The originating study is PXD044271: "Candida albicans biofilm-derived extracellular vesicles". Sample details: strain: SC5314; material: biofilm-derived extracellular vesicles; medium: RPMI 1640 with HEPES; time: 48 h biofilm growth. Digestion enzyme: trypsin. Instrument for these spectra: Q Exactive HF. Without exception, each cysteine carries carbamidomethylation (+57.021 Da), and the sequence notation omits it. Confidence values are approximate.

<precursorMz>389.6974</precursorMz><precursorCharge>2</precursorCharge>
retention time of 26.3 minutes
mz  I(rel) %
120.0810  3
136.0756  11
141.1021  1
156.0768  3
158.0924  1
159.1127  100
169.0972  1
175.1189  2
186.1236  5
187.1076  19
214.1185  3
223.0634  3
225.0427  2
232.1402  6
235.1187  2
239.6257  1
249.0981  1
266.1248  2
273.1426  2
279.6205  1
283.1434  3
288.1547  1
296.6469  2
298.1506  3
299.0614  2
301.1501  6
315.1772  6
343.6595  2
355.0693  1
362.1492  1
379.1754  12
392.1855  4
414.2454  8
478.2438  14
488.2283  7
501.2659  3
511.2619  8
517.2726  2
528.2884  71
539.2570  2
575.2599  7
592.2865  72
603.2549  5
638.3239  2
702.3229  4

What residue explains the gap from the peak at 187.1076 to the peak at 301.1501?
The observed gap, 114.0425, agrees with the residue mass of asparagine (N), 114.0429.

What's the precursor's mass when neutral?
In daltons, 777.380, from (m/z − 1.00728) × 2.

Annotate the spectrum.
158.0924 y1-NH3 | 159.1127 a2 | 169.0972 b2-H2O | 175.1189 y1 | 186.1236 int. VN-CO | 187.1076 b2 | 214.1185 int. VN | 232.1402 y2 | 239.6257 y4^2 | 283.1434 b3-H2O | 296.6469 y5^2 | 301.1501 b3 | 315.1772 y3-CH4SO | 362.1492 y3-NH3 | 379.1754 y3 | 414.2454 y4-CH4SO | 478.2438 y4 | 528.2884 y5-CH4SO | 575.2599 y5-NH3 | 592.2865 y5

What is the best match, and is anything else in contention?
SVNVM(+15.99)GR
Match probability: 99%

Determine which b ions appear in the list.
b2 and b3.

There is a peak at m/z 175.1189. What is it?
Ion y1 is the peak at m/z 175.1189: the last residue (R), charge 1+.

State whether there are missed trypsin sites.
The peptide contains none.

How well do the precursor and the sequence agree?
Since the calculated m/z is 389.6974, the error works out to -0.1 ppm.